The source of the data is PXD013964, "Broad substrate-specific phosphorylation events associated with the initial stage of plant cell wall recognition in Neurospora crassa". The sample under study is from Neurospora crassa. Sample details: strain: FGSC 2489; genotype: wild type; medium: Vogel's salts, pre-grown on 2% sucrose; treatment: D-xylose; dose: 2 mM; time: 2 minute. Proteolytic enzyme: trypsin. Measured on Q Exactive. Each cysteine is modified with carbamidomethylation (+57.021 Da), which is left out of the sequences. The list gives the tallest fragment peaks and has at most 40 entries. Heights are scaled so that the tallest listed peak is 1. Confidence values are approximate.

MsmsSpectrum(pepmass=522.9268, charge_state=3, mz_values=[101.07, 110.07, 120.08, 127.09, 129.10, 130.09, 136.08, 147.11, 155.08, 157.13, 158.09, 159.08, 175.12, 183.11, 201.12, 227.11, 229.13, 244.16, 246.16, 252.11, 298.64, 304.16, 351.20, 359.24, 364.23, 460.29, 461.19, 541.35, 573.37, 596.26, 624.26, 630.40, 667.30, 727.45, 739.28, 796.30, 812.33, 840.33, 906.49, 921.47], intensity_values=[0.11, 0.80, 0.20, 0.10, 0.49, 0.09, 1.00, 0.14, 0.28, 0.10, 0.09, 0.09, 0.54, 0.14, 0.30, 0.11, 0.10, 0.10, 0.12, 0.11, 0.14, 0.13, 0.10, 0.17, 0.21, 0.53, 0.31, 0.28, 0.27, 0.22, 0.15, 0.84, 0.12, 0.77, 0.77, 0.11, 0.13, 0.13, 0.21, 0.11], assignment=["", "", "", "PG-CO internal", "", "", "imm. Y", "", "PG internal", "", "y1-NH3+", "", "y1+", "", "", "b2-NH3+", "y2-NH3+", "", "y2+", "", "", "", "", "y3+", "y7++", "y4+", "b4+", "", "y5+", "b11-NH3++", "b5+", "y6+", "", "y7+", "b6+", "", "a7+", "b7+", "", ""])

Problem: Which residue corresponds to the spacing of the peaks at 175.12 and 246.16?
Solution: The interval measures 71.04 and matches alanine (A), residue mass 71.04.

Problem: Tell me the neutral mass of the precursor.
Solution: The expression (m/z − 1.00728) × 3 evaluates to 1565.759 Da.

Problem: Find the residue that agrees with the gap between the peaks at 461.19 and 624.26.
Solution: Gap: 163.07 | Match: tyrosine (Y) | Residue mass: 163.06

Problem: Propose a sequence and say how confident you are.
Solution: SRGCYDTPGLTIAR (firm)